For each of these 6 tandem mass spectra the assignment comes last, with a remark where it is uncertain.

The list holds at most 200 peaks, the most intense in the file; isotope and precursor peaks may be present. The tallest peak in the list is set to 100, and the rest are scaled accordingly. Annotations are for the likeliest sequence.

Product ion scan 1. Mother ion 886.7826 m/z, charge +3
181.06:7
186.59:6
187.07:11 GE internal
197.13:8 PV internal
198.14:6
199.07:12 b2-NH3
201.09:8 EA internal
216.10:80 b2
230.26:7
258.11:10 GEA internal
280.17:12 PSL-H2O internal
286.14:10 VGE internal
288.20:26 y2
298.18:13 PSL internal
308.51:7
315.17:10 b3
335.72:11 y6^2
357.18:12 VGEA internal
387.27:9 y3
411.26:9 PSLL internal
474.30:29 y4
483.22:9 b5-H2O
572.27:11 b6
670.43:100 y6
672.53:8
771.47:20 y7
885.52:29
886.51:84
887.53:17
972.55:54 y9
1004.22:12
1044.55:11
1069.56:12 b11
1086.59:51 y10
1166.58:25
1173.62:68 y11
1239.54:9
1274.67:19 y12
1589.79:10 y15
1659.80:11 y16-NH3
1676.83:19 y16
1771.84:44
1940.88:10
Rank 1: SQVGEAPSLLSSNNTSNSNTPVSVIR (almost certain, 99%)
Modifications: none
Monoisotopic mass: 2657.3257 Da
Precursor error: +0.1 ppm
Cleavages seen: 14 of 25
Stretches of unproven order: S1-Q2, G4-A6, P7-L10, S12-N14, S18-N19, P21-V22, I25-R26

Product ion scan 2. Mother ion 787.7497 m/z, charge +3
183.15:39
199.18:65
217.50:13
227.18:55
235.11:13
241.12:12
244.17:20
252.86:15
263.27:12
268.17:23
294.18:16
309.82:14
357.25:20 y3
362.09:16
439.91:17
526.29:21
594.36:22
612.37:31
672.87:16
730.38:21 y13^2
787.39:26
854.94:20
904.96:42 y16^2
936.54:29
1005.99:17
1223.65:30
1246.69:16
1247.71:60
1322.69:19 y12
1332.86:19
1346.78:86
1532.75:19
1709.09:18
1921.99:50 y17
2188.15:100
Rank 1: TAGPIITFTHDLTSDFLSSPLK (about even, 60%); or none of these (about even, 40%)

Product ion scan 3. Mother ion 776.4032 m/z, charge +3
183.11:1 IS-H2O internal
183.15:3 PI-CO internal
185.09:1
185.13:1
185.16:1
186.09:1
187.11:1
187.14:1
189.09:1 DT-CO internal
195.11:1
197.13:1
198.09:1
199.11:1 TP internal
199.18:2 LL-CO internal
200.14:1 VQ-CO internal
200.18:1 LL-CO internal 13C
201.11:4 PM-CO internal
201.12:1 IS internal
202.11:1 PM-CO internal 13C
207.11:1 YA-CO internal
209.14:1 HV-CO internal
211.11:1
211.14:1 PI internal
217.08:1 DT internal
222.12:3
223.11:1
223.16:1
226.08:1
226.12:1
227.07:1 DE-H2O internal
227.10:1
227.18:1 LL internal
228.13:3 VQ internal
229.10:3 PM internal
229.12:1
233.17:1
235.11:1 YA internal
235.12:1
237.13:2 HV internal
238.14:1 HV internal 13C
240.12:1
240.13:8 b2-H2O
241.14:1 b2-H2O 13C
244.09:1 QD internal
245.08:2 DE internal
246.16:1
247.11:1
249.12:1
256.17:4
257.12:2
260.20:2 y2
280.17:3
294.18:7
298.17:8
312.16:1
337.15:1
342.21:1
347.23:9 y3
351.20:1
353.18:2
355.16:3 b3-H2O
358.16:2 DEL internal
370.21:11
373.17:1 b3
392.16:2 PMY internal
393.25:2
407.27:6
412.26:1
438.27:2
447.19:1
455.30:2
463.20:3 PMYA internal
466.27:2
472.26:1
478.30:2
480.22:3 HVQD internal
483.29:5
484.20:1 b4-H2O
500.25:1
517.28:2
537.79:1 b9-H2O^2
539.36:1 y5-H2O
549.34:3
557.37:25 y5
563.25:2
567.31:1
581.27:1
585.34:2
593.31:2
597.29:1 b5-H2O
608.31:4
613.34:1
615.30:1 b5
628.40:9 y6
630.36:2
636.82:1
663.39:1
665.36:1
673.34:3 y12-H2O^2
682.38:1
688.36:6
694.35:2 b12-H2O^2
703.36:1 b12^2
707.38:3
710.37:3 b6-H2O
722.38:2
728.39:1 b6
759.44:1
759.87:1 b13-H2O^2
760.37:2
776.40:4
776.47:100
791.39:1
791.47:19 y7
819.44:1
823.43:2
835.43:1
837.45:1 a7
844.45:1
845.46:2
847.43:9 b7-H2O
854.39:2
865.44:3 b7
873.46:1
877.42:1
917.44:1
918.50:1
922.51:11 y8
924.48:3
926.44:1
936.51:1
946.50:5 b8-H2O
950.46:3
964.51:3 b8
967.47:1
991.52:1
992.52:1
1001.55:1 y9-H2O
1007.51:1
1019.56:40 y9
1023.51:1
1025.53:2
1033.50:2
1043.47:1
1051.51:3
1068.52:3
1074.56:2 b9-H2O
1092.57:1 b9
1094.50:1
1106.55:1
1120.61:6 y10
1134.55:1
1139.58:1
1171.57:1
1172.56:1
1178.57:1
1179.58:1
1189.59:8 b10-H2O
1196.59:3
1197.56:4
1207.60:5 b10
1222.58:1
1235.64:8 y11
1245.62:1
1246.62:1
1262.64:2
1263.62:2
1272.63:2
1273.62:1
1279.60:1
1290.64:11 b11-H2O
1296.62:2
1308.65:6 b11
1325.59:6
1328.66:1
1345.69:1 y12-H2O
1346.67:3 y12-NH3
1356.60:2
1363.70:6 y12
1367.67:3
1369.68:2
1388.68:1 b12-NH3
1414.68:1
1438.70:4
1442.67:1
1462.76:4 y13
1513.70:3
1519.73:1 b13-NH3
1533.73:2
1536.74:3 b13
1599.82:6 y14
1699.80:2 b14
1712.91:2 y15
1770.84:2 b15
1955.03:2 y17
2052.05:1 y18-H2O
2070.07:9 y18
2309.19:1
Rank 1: EKDELLHVQDTPMYAPISLK (almost certain, 99%)
Modifications: none
Monoisotopic mass: 2326.1879 Da
Precursor error: -0.0 ppm
Cleavages seen: 15 of 19
Stretches of unproven order: E1-K2, E4-L5, P16-I17, L19-K20

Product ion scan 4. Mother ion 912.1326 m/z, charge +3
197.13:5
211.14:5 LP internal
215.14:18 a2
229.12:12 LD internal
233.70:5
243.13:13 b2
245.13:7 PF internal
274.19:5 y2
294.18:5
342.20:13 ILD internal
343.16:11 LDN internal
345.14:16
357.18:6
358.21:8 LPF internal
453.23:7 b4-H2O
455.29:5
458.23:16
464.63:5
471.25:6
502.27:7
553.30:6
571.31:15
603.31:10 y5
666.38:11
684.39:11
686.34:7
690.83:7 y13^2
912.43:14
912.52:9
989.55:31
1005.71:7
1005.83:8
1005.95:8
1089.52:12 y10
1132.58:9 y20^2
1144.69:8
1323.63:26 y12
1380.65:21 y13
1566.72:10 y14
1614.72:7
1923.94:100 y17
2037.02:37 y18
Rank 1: EILDNILPFLWGPHGLNSDAEEVR (highly likely, 90%)
Modifications: none
Monoisotopic mass: 2733.3762 Da
Precursor error: -0.1 ppm
Cleavages seen: 10 of 23
Stretches of unproven order: E1-I2, L3-D4, N5-I6, P8-L10, P13-H14, G15-D19, A20-E22, V23-R24

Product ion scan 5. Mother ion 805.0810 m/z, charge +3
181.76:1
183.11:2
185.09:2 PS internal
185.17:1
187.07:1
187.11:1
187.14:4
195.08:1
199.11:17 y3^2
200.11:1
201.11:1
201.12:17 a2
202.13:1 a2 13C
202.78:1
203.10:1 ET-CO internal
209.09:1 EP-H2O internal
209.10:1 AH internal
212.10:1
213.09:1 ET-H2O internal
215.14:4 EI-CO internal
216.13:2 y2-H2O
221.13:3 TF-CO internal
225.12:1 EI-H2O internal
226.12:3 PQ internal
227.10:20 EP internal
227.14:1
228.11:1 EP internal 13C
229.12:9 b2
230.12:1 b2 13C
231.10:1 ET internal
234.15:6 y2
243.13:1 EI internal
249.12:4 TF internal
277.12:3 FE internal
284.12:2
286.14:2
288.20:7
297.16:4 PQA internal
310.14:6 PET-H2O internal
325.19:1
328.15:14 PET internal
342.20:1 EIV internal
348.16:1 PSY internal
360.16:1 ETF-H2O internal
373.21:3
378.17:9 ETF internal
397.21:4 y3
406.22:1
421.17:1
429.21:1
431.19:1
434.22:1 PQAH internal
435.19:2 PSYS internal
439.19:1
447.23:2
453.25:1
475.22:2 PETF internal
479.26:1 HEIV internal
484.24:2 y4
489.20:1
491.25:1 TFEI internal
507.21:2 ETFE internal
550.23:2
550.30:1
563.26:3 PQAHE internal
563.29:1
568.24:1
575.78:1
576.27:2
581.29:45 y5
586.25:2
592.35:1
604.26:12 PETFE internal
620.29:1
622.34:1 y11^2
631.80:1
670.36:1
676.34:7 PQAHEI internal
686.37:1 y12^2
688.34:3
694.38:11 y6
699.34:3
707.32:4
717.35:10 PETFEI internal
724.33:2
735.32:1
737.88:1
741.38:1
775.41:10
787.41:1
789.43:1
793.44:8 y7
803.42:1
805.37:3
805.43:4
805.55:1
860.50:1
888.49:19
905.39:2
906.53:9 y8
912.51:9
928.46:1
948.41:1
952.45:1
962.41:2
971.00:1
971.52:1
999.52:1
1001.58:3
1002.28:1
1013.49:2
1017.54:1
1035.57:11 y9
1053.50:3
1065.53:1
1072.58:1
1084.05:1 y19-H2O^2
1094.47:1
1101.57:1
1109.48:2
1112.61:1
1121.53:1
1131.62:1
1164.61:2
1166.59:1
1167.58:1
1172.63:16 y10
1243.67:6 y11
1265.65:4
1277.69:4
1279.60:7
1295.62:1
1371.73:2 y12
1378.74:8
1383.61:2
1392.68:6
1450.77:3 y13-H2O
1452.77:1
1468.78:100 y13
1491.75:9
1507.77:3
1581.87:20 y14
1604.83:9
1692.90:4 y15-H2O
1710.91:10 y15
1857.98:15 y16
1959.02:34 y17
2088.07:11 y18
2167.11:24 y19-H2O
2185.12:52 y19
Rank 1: VEPETFEIPQAHEIVIPSYSK (almost certain, 99%)
Modifications: none
Monoisotopic mass: 2412.2213 Da
Precursor error: -0.1 ppm
Cleavages seen: 18 of 20
Stretches of unproven order: V1-E2, S20-K21

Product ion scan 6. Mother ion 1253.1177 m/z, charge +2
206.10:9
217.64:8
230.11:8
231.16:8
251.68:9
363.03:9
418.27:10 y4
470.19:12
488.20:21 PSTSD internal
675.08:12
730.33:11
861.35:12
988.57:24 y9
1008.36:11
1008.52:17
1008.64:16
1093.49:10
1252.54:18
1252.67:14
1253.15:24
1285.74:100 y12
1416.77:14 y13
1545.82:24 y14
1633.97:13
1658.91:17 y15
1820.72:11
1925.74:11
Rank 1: ETEPSTSDIEMPTVSQLLETLGK (highly likely, 90%)
Modifications: none
Monoisotopic mass: 2504.2204 Da
Precursor error: +0.2 ppm
Cleavages seen: 6 of 22
Stretches of unproven order: E1-D8, P12-V14, S15-E19, T20-K23

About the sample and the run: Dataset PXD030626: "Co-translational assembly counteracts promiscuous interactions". Sample: Saccharomyces cerevisiae. Enzyme: trypsin. Instrument used: Orbitrap Fusion Lumos. These are deconvoluted peaks, so an ion of higher charge, the precursor included, can appear at its 1+ m/z.